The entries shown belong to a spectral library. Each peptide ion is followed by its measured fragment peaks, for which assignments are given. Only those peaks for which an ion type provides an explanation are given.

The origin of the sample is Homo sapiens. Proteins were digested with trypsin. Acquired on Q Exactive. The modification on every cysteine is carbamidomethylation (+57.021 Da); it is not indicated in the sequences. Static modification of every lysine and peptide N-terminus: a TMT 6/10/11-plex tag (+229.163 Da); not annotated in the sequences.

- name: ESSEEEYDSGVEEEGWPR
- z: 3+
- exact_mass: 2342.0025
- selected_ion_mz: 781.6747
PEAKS
112.086 | 5 immonium R-NH3,
136.075 | 100 immonium Y,
158.092 | 9 y1-NH3,
159.091 | 22 immonium W,
175.119 | 33 y1,
185.055 | 7 int(DS-H2O),
187.071 | 4 int(EG),
199.071 | 8 int(SE-H2O),
203.066 | 5 int(DS),
217.081 | 18 int(SE),
229.118 | 4 int(VE),
230.170 | 22 cleaved tag,
231.097 | 7 int(EE-CO),
241.081 | 23 int(EE-H2O),
255.144 | 36 y2-NH3,
259.092 | 11 int(EE),
272.171 | 48 y2,
279.097 | 9 int(YD),
331.217 | 8 a1,
359.212 | 15 b1,
446.243 | 15 b2,
458.250 | 7 y3,
505.281 | 5 a3,
515.270 | 34 y4,
533.275 | 15 b3,
634.322 | 20 a4,
644.312 | 21 y5,
662.318 | 46 b4,
763.365 | 19 a5,
773.355 | 21 y6,
791.359 | 58 b5,
884.388 | 7 y7-H2O,
892.406 | 21 a6,
902.397 | 39 y7,
920.402 | 59 b6,
1001.462 | 6 y8,
1058.488 | 13 y9,
1083.466 | 7 b7,
1145.519 | 13 y10,
1198.493 | 9 b8,
1260.544 | 6 y11,
1324.531 | 4 b10-H2O
END
Chance of being right: 0.99

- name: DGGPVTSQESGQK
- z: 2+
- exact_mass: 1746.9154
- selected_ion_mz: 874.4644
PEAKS
230.170 | 100 cleaved tag,
345.197 | 29 b1,
376.275 | 20 y1,
402.218 | 18 b2,
431.244 | 8 a3,
459.240 | 28 b3,
556.294 | 8 b4,
627.365 | 14 a5,
648.388 | 14 y4,
655.361 | 21 b5,
738.399 | 9 b6-H2O,
825.428 | 8 b7-H2O
END
Chance of being right: 0.99

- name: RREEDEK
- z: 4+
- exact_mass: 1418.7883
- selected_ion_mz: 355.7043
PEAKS
112.087 | 9 immonium R-NH3,
181.462 | 6 b2+++,
224.477 | 23 b3+++,
230.170 | 93 cleaved tag,
263.177 | 9 b2-NH3++,
267.491 | 19 b4+++,
271.690 | 13 b2++,
305.833 | 32 b5+++,
327.698 | 23 b3-NH3++,
376.276 | 100 y1,
392.218 | 16 b4-NH3++,
400.733 | 12 b4++,
449.241 | 6 b5-H2O++,
449.733 | 64 b5-NH3++,
458.246 | 28 b5++,
487.308 | 23 y2-H2O,
505.318 | 38 y2,
514.254 | 7 b6-NH3++,
522.768 | 8 b6++,
620.347 | 10 y3
END
Chance of being right: 0.95